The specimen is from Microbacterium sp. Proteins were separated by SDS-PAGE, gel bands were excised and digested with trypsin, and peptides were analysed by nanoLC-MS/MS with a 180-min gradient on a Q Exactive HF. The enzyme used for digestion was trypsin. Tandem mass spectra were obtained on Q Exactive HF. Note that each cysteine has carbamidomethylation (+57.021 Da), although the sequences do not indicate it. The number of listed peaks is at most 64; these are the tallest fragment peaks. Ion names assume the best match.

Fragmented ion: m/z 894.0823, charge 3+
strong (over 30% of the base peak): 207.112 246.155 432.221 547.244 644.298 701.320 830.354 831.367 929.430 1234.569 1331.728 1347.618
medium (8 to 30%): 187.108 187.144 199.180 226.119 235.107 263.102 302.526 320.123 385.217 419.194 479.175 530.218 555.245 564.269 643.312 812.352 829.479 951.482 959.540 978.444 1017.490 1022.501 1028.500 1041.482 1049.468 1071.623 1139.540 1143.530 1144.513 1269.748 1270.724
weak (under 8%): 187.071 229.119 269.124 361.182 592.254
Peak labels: internal-EG = 187.071, a2 = 207.112, internal-VE = 229.119, b2 = 235.107, y2 = 246.155, internal-FD = 263.102, internal-GFD = 320.123, internal-VGFD = 419.194, y4 = 432.221, b4 = 479.175, y5-NH3 = 530.218, y5 = 547.244, b5 = 592.254, y6 = 644.298, y7 = 701.320, y8-H2O = 812.352, y8 = 830.354, y9 = 929.430, b8 = 978.444, y10 = 1028.500, b9 = 1049.468, y11 = 1143.530, b22-H2O^2+ = 1144.513, b11 = 1234.569, y13 = 1347.618
Putative IDs:
1. SFDEIKEEANAVGFDVVEGPN[Deamidated]GEAR (high, 98%)
Calculated mass: 2679.2300 Da | Precursor error: -1.8 ppm | Bond coverage: 16 of 24 | Stretches of unproven order: S1-F2, D3-E4, K6-E8, N10-A11, G13-F14, G22-E23, A24-R25